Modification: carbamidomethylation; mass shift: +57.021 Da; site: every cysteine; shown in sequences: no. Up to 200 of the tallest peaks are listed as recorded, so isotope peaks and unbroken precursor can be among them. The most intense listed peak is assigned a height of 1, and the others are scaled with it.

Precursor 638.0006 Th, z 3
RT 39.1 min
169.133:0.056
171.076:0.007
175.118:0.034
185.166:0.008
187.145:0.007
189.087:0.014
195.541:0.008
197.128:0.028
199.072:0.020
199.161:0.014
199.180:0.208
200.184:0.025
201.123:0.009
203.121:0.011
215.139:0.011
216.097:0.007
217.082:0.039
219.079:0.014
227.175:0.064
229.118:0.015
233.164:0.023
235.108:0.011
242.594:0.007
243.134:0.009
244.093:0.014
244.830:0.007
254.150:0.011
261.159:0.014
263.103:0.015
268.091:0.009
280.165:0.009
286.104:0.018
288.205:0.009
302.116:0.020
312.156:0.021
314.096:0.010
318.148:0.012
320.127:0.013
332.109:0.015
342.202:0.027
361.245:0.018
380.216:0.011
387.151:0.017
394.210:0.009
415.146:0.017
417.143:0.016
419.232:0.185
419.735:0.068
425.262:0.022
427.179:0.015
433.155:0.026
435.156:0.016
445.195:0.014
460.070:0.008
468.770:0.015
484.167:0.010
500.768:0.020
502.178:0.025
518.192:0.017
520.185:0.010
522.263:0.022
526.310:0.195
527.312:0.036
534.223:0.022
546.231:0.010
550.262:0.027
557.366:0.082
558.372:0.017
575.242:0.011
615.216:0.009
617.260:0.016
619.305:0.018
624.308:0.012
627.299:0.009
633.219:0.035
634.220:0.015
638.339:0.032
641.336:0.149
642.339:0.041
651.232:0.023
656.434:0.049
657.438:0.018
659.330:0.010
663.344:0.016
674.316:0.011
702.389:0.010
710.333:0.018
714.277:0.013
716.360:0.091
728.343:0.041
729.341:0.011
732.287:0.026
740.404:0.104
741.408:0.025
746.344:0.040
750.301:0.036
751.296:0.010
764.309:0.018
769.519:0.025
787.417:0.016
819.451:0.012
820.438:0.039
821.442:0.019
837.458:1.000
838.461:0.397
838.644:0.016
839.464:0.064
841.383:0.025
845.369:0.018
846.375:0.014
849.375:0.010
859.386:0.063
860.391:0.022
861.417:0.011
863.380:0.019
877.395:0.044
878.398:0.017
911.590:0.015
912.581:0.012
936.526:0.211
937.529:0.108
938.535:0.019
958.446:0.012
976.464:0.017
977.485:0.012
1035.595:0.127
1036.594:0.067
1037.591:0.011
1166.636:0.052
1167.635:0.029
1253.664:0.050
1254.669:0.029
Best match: LLDTDTSMVVPVDTHIR (prob. 0.99)
Mods: none
Elemental formula: C82H138N22O28S
Monoisotopic mass: 1910.9772 Da
Precursor error: +1.5 ppm
Share of listed intensity explained: 76%
Backbone bonds with an ion: 13 of 16
Observed mass: 1910.980 Da
Order taken from the database: T4-T6
Peak annotations:
| m/z | ion |
|---|---|
| 175.118 | y1 |
| 288.205 | y2 |
| 425.262 | y3 |
| 526.310 | y4 |
| 641.336 | y5 |
| 740.404 | y6 |
| 837.458 | y7 |
| 419.232 | y7(2+) |
| 936.526 | y8 |
| 468.770 | y8(2+) |
| 1035.595 | y9 |
| 1166.636 | y10 |
| 1253.664 | y11 |
| 227.175 | b2 |
| 342.202 | b3 |
| 659.330 | b6 |
| 877.395 | b8 |
| 976.464 | b9 |
| 624.308 | y5-NH3 |
| 819.451 | y7-H2O |
| 820.438 | y7-NH3 |
| 728.343 | b7-H2O |
| 859.386 | b8-H2O |
| 958.446 | b9-H2O |
| 199.180 | a2 |
| 169.133 | int VP-CO |
| 171.076 | int TS-H2O |
| 189.087 | int TS |
| 197.128 | int VP |
| 199.072 | int DT-H2O |
| 201.123 | int LD-CO |
| 217.082 | int DT |
| 219.079 | int SM |
| 229.118 | int LD |
| 302.116 | int TSM-H2O |
| 312.156 | int PVD |
| 314.096 | int DTD-H2O |
| 318.148 | int SMV |
| 320.127 | int TSM |
| 332.109 | int DTD |
| 433.155 | int DTDT |
| 435.156 | int DTSM |
| 445.195 | int LDTD |
| 550.262 | int PVDTH |
| 663.344 | int PVDTHI |
| 200.184 | a2 13C |
| 419.735 | y7(2+) 13C |
| 527.312 | y4 13C |
| 642.339 | y5 13C |
| 729.341 | b7-H2O 13C |
| 741.408 | y6 13C |
| 821.442 | y7-NH3 13C |
| 838.461 | y7 13C |
| 839.464 | y7 13C2 |
| 860.391 | b8-H2O 13C |
| 878.398 | b8 13C |
| 937.529 | y8 13C |
| 938.535 | y8 13C2 |
| 1036.594 | y9 13C |
| 1037.591 | y9 13C2 |
| 1167.635 | y10 13C |
| 1254.669 | y11 13C |

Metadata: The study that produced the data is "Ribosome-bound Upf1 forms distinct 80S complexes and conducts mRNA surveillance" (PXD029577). The sample originates from Saccharomyces cerevisiae. The sample: method: Orbitrap Fusion Lumos, C-terminal FLAG tag dataset. Proteins were subjected to digestion with trypsin.